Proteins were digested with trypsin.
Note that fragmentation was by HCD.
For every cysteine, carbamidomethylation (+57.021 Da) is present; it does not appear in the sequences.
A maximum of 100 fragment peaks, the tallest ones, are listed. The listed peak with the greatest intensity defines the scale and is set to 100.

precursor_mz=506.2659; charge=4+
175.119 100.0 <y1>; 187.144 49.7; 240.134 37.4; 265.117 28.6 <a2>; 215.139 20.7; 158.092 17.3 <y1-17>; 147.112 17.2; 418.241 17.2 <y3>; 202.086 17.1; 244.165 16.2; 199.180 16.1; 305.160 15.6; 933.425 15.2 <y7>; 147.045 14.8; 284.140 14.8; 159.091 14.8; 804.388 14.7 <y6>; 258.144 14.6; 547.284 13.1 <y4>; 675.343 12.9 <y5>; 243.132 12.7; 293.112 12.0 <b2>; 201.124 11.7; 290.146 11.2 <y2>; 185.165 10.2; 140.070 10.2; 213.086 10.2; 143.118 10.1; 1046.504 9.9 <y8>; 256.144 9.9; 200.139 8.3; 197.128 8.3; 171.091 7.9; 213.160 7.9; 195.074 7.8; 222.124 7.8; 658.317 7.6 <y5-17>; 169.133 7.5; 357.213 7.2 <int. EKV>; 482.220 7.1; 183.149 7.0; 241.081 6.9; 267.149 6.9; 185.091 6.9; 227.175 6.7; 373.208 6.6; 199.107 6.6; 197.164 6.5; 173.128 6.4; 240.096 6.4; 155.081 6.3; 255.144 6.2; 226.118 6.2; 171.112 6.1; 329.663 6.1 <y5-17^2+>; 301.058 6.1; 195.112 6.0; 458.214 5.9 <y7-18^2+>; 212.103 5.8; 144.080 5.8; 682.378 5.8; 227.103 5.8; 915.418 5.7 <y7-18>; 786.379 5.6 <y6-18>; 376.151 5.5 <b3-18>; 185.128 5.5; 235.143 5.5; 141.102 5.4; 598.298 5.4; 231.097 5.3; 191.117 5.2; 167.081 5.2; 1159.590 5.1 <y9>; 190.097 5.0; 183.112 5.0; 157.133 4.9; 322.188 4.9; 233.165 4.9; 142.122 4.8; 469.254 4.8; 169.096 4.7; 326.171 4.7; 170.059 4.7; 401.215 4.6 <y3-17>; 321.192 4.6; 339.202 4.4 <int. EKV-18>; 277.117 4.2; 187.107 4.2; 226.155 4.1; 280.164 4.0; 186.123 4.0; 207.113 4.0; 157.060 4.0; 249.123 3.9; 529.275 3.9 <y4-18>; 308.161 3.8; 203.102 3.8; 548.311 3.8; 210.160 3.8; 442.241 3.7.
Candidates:
#1 YETIEKVLLEEQEKDR (99%)
Modifications: none | Bond coverage: 10 of 15 | Precursor neutral mass: 2021.034 Da